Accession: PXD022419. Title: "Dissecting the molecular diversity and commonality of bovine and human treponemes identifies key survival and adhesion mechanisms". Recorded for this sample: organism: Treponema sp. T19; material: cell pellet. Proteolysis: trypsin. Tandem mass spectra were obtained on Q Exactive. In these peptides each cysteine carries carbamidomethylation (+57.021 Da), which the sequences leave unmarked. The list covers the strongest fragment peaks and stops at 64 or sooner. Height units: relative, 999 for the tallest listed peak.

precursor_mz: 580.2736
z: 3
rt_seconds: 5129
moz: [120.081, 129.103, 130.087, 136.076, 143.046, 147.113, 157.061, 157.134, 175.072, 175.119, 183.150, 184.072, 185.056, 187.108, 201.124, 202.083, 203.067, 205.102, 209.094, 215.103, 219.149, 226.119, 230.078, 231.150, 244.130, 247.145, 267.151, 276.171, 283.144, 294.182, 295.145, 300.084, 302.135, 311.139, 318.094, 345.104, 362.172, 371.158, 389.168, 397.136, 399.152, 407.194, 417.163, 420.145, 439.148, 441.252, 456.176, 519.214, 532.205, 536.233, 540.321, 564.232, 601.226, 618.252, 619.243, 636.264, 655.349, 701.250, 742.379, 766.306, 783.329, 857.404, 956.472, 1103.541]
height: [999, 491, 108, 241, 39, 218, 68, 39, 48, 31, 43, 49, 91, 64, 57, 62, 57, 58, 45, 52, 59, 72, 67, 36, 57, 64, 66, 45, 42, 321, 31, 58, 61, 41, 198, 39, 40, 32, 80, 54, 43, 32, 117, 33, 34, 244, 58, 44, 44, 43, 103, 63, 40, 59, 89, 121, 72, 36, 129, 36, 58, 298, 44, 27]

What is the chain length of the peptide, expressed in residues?
Number of residues: 14.

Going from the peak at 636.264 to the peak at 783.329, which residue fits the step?
The spacing comes out at 147.065. That corresponds to phenylalanine (F), residue mass 147.068.

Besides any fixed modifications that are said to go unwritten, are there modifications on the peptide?
Yes, the peptide is modified: deamidation on N8.

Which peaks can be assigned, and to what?
F immonium	120.081
y1-H2O	129.103
y1-NH3	130.087
Y immonium	136.076
y1	147.113
internal N(deam)S-CO	175.072
internal N(deam)S-H2O	185.056
internal VN(deam)-CO	187.108
a2	202.083
internal N(deam)S	203.067
internal VN(deam)	215.103
internal FV-CO	219.149
b2	230.078
internal DK	244.130
internal FV	247.145
internal FF-CO	267.151
y2-H2O	276.171
internal YF-CO	283.144
y2	294.182
internal FF	295.145
internal N(deam)SD-H2O	300.084
internal VN(deam)S	302.135
internal YF	311.139
internal N(deam)SD	318.094
b3	345.104
internal FVN(deam)	362.172
internal DKY	407.194
internal VN(deam)SD	417.163
y3	441.252
b4-NH3	456.176
y4	540.321
b5-H2O	618.252
b5-NH3	619.243
b5	636.264
y5	655.349
y6	742.379
b6-NH3	766.306
b6	783.329
y7	857.404
y8	956.472
y9	1103.541

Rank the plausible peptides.
NDDKYFVN(deam)SDVFFK (prob. 0.99)